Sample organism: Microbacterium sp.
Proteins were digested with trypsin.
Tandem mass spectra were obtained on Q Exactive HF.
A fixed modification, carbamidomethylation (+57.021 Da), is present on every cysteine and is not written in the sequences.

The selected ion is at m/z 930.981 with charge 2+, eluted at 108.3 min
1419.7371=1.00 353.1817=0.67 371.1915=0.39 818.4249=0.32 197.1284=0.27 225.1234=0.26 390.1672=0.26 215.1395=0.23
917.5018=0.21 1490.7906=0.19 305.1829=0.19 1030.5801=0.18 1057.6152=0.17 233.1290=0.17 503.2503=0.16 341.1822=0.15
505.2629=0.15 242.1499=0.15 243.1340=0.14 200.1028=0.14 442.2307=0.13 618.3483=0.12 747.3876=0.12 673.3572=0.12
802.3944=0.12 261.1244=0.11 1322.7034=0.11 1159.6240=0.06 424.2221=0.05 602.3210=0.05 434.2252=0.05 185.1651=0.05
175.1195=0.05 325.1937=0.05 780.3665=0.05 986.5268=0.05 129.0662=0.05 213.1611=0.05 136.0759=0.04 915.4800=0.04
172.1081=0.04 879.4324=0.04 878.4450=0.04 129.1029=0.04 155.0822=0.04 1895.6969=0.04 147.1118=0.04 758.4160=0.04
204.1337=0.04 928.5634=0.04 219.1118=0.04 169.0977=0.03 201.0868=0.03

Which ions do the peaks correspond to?
y1 at 147.11 | y2 at 204.13 | y3 at 305.18 | y4 at 434.23 | y5 at 505.26 | y6 at 618.35 | y7 at 747.39 | y8 at 818.42 | y9 at 917.50 | y10 at 1030.58 | y11 at 1159.62 | y12 at 1322.70 | y13 at 1419.74 | y14 at 1490.79 | b2 at 243.13 | b3 at 371.19 | b4 at 442.23 | y1-18 at 129.10 | b2-18 at 225.12 | b3-18 at 353.18 | b4-18 at 424.22 | a2 at 215.14 | AP internal at 169.10 | QA-28 internal at 172.11 | LV-28 internal at 185.17 | QA internal at 200.10 | AE internal at 201.09 | LV internal at 213.16 | PY-28 internal at 233.13 | LQ internal at 242.15 | PY internal at 261.12 | PYE internal at 390.17 | PYEL internal at 503.25 | PYELV internal at 602.32 | PYELVA internal at 673.36 | imm Y at 136.08

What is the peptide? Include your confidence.
ELQAPYELVAEIAETGK
Confidence: confident, 99%
Runners-up: none close

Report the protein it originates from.
Pyridoxal 5'-phosphate synthase subunit PdxS (pdxS, A0AAD3X558, Microbacterium maritypicum), residues 191 to 207 (shared; other genes: 1).

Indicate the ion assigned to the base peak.
That peak, m/z 1419.7371, is y13: the last 13 residues (PYELVAEIAETGK), charge 1+.